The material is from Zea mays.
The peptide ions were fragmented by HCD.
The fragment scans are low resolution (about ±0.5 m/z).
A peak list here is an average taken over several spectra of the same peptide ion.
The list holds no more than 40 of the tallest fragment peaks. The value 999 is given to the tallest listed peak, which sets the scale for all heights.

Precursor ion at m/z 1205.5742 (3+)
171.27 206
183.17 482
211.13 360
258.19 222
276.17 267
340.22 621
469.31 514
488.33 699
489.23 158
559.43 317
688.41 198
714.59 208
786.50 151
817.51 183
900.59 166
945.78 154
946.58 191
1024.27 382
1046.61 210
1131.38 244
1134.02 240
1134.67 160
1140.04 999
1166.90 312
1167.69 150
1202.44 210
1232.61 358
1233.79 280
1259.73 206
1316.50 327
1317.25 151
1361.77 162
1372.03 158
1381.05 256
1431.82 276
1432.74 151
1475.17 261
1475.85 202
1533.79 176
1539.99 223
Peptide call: VVPLEESTENNAATIGVVEETAEGETKEEAPDEK
Confidence: very high, 99%
Close rivals: n/a
PTMs: none | Molecular formula: C151H244N38O64 | Calculated monoisotopic mass: 3613.7007 Da | Share of listed intensity explained: 51% | Bond coverage: 17 of 33 | Stretches of unproven order: V1-E6, S7-T8, T14-I15, G16-E20, G24-E25, T26-K27, P31-D32, E33-K34
Assigned peaks:
171.27 206 a2
183.17 482 unassigned
211.13 360 unassigned
258.19 222 y2-H2O
276.17 267 y2
340.22 621 unassigned
469.31 514 unassigned
488.33 699 y4
489.23 158 y4 isotope
559.43 317 y5
688.41 198 y6
714.59 208 unassigned
786.50 151 unassigned
817.51 183 y7
900.59 166 unassigned
945.78 154 y17^2 or y8
946.58 191 unassigned
1024.27 382 y19^2
1046.61 210 y9
1131.38 244 y21^2
1134.02 240 unassigned
1134.67 160 unassigned
1140.04 999 unassigned
1166.90 312 y22^2
1167.69 150 unassigned
1202.44 210 y23^2
1232.61 358 y11
1233.79 280 y11 isotope
1259.73 206 unassigned
1316.50 327 y25^2
1317.25 151 unassigned
1361.77 162 y12
1372.03 158 unassigned
1381.05 256 y26^2
1431.82 276 unassigned
1432.74 151 y13
1475.17 261 y28^2
1475.85 202 unassigned
1533.79 176 y14
1539.99 223 unassigned